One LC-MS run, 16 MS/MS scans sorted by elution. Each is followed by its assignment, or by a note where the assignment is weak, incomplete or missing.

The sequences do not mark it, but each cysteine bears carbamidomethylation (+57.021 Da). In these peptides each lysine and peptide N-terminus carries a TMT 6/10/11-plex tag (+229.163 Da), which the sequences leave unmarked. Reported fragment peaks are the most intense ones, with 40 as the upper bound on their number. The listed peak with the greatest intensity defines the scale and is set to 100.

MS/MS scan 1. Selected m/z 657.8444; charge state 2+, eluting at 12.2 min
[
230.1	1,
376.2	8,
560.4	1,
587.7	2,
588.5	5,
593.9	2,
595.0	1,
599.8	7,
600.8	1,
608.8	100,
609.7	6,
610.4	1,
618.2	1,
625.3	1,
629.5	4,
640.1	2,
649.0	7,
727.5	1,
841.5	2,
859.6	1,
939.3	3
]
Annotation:
- 376.2: y1
- 588.5: y3
- 939.3: b6
- 629.5: b4-H3PO4
- 841.5: b6-H3PO4
- 608.8: precursor-H3PO4^2
- 649.0: precursor-H2O^2
Proposed sequence: RSSS[Phospho]PDK
Confidence in the match: 80%
Also possible: RS[Phospho]SSPDK 5%; RSS[Phospho]SPDK 5%
The doubt is over which residue is modified.

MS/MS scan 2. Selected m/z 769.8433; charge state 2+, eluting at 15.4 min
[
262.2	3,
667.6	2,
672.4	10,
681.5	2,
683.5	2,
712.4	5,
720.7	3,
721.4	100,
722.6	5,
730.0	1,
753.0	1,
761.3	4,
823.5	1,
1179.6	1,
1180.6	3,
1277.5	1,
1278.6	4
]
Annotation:
- 262.2: y2
- 1277.5: b10
- 1179.6: b10-H3PO4
Proposed sequence: LHSGS[Phospho]EGQGDSR
Confidence in the match: 30%
Also possible: LHS[Phospho]GSEGQGDSR 30%
The doubt is over which residue is modified.

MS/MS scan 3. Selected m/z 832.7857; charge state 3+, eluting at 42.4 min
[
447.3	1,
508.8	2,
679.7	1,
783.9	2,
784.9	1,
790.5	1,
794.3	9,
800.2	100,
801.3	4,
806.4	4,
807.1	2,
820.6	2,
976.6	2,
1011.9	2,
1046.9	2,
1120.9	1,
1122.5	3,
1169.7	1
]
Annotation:
- 800.2: precursor-H3PO4^3
Proposed sequence: SSPASKPGSTPSRPSS[Phospho]AK
Confidence in the match: 20%
Also possible: SSPASKPGSTPS[Phospho]RPSSAK 20%; SSPASKPGST[Phospho]PSRPSSAK 15%; SSPASKPGSTPSRPS[Phospho]SAK 15%
The doubt is over which residue is modified.

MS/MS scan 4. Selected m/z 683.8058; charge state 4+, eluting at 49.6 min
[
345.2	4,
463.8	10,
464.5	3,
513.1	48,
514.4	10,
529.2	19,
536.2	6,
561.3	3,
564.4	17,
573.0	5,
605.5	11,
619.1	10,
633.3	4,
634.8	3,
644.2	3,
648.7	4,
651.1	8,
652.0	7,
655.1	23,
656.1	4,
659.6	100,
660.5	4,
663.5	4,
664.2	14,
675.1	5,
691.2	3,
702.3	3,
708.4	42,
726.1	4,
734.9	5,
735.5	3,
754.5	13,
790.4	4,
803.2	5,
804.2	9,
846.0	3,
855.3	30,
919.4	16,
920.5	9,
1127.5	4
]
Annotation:
- 513.1: y5
- 803.2: y16^2
- 605.5: y18^3
- 804.2: b5
- 919.4: b6
- 529.2: b7^2
- 1127.5: b8
- 855.3: b15^2
- 463.8: y9-H3PO4^2
- 754.5: y16-H3PO4^2
- 564.4: b8^2 or b15-H2O^3
- 659.6: precursor-H3PO4^4
- 920.5: b6 M+1
Proposed sequence: DSEGWDHAHGGGTGDTSRS[Phospho]PAGLR
Confidence in the match: 80%
Also possible: DSEGWDHAHGGGTGDTS[Phospho]RSPAGLR 5%
The doubt is over which residue is modified.
Source protein: Rabphilin-3A (Rph3a, P47708); Organism: Mus musculus

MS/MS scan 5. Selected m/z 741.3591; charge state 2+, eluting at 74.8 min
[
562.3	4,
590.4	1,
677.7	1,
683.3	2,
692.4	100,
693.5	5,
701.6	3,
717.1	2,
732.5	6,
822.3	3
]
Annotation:
- 590.4: b4
- 822.3: b6-H3PO4
- 692.4: precursor-H3PO4^2
- 732.5: precursor-H2O^2
Proposed sequence: MASAYS[Phospho]GEK
Confidence in the match: 70%
Also possible: MAS[Phospho]AYSGEK 10%; MASAY[Phospho]SGEK 10%
The doubt is over which residue is modified.
Source protein: Protein bassoon (Bsn, O88737); Organism: Mus musculus

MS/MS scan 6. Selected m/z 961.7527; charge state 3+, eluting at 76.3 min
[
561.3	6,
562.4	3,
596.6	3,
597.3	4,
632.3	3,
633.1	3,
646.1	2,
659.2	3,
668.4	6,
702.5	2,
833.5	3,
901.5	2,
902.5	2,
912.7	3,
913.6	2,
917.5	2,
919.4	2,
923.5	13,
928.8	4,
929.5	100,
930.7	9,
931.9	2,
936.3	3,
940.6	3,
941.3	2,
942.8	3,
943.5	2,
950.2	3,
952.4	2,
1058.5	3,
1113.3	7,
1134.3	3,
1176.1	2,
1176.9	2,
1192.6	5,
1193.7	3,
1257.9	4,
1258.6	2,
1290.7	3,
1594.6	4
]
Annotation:
- 659.2: y5
- 1290.7: y11
- 942.8: b17^2
- 901.5: y8-H3PO4
- 1192.6: y11-H3PO4
- 919.4: y18-H3PO4^2
- 702.5: b12-H2O^2
- 1176.1: b22-H3PO4^2
- 1257.9: b23-H3PO4^2
- 929.5: precursor-H3PO4^3
- 1193.7: y11-H3PO4 M+1
Proposed sequence: TVMSGENADEASTAPGHPQDGS[Phospho]YPR
Confidence in the match: 90%
Calculated monoisotopic mass: 2882.2381 Da; Source protein: Potassium voltage-gated channel subfamily A member 1 (Kcna1, P16388); Organism: Mus musculus; Order taken from the database: T1-A14, P15-H17, P18-D20, G21-R25

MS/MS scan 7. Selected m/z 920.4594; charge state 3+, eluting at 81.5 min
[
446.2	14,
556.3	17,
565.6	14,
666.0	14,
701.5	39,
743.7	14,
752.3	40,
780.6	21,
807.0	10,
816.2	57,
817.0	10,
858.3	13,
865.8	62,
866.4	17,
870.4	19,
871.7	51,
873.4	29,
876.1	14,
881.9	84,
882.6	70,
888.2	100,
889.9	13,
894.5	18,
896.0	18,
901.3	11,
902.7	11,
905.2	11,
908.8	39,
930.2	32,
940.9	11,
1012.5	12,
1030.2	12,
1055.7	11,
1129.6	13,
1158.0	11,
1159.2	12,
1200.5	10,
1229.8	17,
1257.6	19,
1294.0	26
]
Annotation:
- 901.3: y8
- 1030.2: y9
- 1200.5: y11
- 1257.6: y12
- 666.0: b9^2
- 701.5: b10^2
- 752.3: b11^2
- 780.6: b12^2
- 865.8: b14^2
- 930.2: b15^2
- 1012.5: y9-H2O
- 1158.0: b20-H3PO4^2
- 565.6: b7^2 or y10^2
- 807.0: b13-H2O^2 or y16-H2O^2
- 816.2: b13^2 or y16^2
- 1129.6: b7 or y10
- 888.2: precursor-H3PO4^3
Proposed sequence: KAEGATLSNATGAVESTS[Phospho]QAGDR
Confidence in the match: 45%
Also possible: KAEGATLSNATGAVEST[Phospho]SQAGDR 25%; KAEGATLSNATGAVES[Phospho]TSQAGDR 20%
The doubt is over which residue is modified.
Source protein: Protein kinase C and casein kinase substrate in neurons protein 1 (Pacsin1, Q61644); Organism: Mus musculus

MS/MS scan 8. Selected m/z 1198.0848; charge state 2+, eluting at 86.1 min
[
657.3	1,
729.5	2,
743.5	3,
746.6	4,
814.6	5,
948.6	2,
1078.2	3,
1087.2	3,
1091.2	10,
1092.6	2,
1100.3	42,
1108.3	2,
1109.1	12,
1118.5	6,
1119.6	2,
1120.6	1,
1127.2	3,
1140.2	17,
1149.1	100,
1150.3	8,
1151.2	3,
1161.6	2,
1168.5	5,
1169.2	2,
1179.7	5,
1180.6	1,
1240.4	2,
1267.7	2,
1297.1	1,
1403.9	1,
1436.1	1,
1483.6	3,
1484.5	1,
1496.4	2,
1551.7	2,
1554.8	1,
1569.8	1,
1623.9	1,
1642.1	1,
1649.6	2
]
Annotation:
- 746.6: y4
- 1118.5: y7
- 1483.6: y10
- 1649.6: b10
- 743.5: b3-H3PO4
- 814.6: b4-H3PO4
- 1092.6: b6-H2O
- 1179.7: b7-H3PO4
- 1551.7: b10-H3PO4
- 1149.1: precursor-H3PO4^2
- 1119.6: y7 M+1
- 1180.6: b7-H3PO4 M+1
- 1484.5: y10 M+1
Proposed sequence: SKS[Phospho]APTS[Phospho]PCDQELK
Confidence in the match: 60%
Also possible: S[Phospho]KSAPTS[Phospho]PCDQELK 20%; SKS[Phospho]APT[Phospho]SPCDQELK 5%
The doubt is over which residue is modified.
Source protein: Protein kinase C epsilon type (Prkce, P16054); Organism: Mus musculus

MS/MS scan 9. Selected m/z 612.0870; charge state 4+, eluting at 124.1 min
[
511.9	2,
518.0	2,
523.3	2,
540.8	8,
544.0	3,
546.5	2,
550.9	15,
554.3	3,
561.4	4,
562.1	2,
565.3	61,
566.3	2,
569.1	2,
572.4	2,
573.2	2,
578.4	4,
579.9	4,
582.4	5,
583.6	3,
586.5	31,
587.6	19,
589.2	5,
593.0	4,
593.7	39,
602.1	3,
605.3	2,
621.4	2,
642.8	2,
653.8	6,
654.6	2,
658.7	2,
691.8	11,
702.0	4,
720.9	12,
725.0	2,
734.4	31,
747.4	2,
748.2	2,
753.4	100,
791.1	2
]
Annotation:
- 734.4: b15^3
- 753.4: b16^3
Proposed sequence: TLRPLSHAKS[Phospho]EAELQGLG
Confidence in the match: 35%
Also possible: TLRPLS[Phospho]HAKSEAELQGLG 30%; T[Phospho]LRPLSHAKSEAELQGLG 25%
The doubt is over which residue is modified.
Source protein: SH2 domain-containing protein 5 (Sh2d5, Q8JZW5); Organism: Mus musculus

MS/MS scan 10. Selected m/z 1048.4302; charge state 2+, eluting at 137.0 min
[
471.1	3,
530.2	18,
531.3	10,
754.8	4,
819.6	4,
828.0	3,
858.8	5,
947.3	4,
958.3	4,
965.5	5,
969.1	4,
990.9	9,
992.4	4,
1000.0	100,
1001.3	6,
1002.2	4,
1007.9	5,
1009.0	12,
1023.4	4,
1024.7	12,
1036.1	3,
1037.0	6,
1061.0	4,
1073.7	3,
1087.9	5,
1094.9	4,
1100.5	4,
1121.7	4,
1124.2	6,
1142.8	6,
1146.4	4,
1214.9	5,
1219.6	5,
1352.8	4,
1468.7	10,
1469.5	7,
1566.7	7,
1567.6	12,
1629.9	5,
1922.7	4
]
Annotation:
- 1024.7: b7
- 1566.7: b11
- 1468.7: b11-H3PO4
- 530.2: y4 or b3-H2O
- 1469.5: b11-H3PO4 M+1
Proposed sequence: ASCEALYS[Phospho]EMDPEER
Confidence in the match: 45%
Also possible: AS[Phospho]CEALYSEMDPEER 10%
The doubt is over which residue is modified.

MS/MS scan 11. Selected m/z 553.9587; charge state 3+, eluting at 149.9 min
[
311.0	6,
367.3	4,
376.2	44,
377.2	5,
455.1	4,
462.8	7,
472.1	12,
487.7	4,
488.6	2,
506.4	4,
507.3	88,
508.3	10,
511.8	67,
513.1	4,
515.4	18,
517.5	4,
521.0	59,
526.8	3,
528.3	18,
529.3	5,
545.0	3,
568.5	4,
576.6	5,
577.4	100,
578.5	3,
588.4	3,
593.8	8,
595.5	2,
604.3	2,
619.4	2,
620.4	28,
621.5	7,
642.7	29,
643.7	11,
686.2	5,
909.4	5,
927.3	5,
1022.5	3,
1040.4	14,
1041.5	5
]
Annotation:
- 376.2: y1
- 507.3: y2
- 620.4: y3
- 367.3: y4^2
- 487.7: y7^2
- 686.2: b4
- 927.3: b7
- 1040.4: b8
- 577.4: b9^2
- 642.7: b10^2
- 588.4: b4-H3PO4
- 909.4: b7-H2O
- 455.1: b7-H2O^2
- 472.1: b8-H3PO4^2
- 511.8: b8-H2O^2
- 528.3: b9-H3PO4^2
- 593.8: b10-H3PO4^2
- 377.2: y1 M+1
- 508.3: y2 M+1
- 621.5: y3 M+1
- 1041.5: b8 M+1
Proposed sequence: SMS[Phospho]APGSLLMK
Confidence in the match: 85%
Also possible: S[Phospho]MSAPGSLLMK 10%
The doubt is over which residue is modified.
Calculated monoisotopic mass: 1658.8542 Da; Source protein: Calcium/calmodulin-dependent protein kinase kinase 1 (Camkk1, Q8VBY2); Organism: Mus musculus; Order taken from the database: S1-A4, P5-S7

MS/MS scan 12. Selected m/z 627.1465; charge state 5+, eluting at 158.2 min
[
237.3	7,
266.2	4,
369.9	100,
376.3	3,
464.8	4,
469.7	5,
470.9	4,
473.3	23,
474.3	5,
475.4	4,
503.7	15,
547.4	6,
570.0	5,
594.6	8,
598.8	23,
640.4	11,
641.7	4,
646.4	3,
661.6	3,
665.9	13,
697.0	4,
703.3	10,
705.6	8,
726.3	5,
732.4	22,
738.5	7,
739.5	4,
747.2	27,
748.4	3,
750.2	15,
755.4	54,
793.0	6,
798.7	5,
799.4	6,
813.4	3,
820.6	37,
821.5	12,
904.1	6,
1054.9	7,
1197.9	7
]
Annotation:
- 376.3: y1
- 473.3: y2
- 237.3: y2^2
- 738.5: y5
- 369.9: y5^2
- 469.7: y7^2
- 570.0: y9^2
- 598.8: y10^2
- 747.2: y13^2
- 705.6: b8^2
- 820.6: b10^2
- 474.3: y2 M+1
- 739.5: y5 M+1
Proposed sequence: KQSTEPS[Phospho]IVMPSIGLSAEPPAPK
Confidence in the match: 35%
Also possible: KQS[Phospho]TEPSIVMPSIGLSAEPPAPK 20%; KQST[Phospho]EPSIVMPSIGLSAEPPAPK 15%; KQSTEPSIVMPSIGLS[Phospho]AEPPAPK 5%
The doubt is over which residue is modified.

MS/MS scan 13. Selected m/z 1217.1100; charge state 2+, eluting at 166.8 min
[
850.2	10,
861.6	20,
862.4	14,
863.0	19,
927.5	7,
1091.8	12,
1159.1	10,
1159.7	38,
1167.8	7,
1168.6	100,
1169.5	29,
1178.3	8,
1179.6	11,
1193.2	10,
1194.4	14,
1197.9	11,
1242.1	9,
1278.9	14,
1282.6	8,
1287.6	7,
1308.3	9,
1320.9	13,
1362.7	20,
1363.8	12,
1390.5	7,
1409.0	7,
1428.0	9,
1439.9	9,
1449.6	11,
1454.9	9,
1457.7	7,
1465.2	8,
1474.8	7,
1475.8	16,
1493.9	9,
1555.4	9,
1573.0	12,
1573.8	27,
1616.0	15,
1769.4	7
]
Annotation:
- 861.6: y5
- 1457.7: b12
- 1390.5: y10-H3PO4
- 927.5: b8-H2O
- 1474.8: b13-H3PO4
Proposed sequence: GGLEGQSSIS[Phospho]MTDPQFLK
Confidence in the match: 20%
Also possible: GGLEGQSS[Phospho]ISMTDPQFLK 15%; GGLEGQS[Phospho]SISMTDPQFLK 10%; GGLEGQSSISMT[Phospho]DPQFLK 10%
The doubt is over which residue is modified.

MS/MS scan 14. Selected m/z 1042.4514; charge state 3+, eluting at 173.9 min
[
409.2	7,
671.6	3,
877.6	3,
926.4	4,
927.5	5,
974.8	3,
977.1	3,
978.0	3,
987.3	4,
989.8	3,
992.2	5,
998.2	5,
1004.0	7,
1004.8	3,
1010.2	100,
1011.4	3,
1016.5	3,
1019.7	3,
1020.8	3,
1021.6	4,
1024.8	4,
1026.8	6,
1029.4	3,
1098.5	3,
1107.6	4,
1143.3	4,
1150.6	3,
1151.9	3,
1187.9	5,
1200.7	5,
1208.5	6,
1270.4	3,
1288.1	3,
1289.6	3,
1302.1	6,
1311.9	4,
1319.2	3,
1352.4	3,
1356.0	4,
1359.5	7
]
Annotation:
- 409.2: y3
- 926.4: y8
- 1289.6: y11
- 1208.5: b9
- 1200.7: b19^2
- 974.8: y17-H3PO4^2
- 1151.9: b19-H3PO4^2
- 1010.2: precursor-H3PO4^3
Proposed sequence: SEQSSMSIEFGQES[Phospho]PEHSLAMDFSR
Confidence in the match: 70%
Also possible: SEQSSMSIEFGQESPEHS[Phospho]LAMDFSR 15%
The doubt is over which residue is modified.
Source protein: Microtubule-associated protein 1B (Map1b, P14873); Organism: Mus musculus

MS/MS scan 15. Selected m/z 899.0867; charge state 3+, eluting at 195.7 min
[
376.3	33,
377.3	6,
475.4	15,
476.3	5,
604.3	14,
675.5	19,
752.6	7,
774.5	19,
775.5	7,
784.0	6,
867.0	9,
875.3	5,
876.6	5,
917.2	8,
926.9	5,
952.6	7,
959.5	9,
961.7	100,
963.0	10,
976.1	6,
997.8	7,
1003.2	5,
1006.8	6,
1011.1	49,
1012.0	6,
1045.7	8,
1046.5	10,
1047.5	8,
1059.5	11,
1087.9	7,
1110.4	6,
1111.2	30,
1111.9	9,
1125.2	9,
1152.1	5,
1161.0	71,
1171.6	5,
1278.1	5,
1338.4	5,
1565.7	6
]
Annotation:
- 376.3: y1
- 475.4: y2
- 604.3: y3
- 675.5: y4
- 774.5: y5
- 377.3: b1
- 1565.7: b10
- 961.7: b13^2
- 1011.1: b14^2
- 1046.5: b15^2
- 1110.4: b7-H3PO4
- 952.6: b13-H2O^2
- 1111.9: b17-H3PO4^2
- 1111.2: b16^2 or y17-H3PO4^2
- 476.3: y2 M+1
- 775.5: y5 M+1
Proposed sequence: M[Oxidation]DS[Phospho]YEQEEDIDQIVAEVK
Confidence in the match: 65%
Also possible: M[Oxidation]DSY[Phospho]EQEEDIDQIVAEVK 25%
The doubt is over which residue is modified.
Source protein: Amyloid-beta A4 precursor protein-binding family A member 1 (Apba1, B2RUJ5); Organism: Mus musculus

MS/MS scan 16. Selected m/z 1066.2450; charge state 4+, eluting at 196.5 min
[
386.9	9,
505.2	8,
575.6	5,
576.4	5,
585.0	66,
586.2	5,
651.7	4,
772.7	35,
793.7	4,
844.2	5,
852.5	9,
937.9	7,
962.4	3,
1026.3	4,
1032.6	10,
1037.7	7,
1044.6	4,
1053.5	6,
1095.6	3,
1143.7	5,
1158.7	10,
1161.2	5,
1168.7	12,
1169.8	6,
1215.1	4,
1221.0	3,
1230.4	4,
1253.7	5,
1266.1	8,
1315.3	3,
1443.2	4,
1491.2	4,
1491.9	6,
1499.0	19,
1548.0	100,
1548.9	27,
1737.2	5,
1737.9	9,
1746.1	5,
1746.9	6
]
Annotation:
- 505.2: y2
- 772.7: y5
- 386.9: y5^2
- 1168.7: y9
- 585.0: y9^2
- 1266.1: b21^2
- 1491.2: b25^2
- 1548.0: b26^2
- 1746.1: b30^2
- 1746.9: b15-H3PO4
- 1499.0: b26-H3PO4^2
- 1169.8: y9 M+1
Proposed sequence: GHDLS[Phospho]PLASDILTNTS[Phospho]GSMDEGDDYLPPTTPAVEK
Confidence in the match: 15%
Also possible: GHDLS[Phospho]PLASDILTNTSGS[Phospho]MDEGDDYLPPTTPAVEK 10%; GHDLS[Phospho]PLASDILT[Phospho]NTSGSMDEGDDYLPPTTPAVEK 5%; GHDLS[Phospho]PLASDILTNT[Phospho]SGSMDEGDDYLPPTTPAVEK 5%
The doubt is over which residue is modified.

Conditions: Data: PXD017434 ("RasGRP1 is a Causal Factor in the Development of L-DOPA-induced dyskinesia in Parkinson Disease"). The sample derives from Mus musculus. Sample conditions: material: striatum; treatment: L-DOPA; extract: phosphopeptide enrichment (Fe-NTA). Protease for the digest: trypsin. Mass spectrometer Orbitrap Fusion, fragmentation CID. MS2 resolution: low (0.5 m/z tolerance).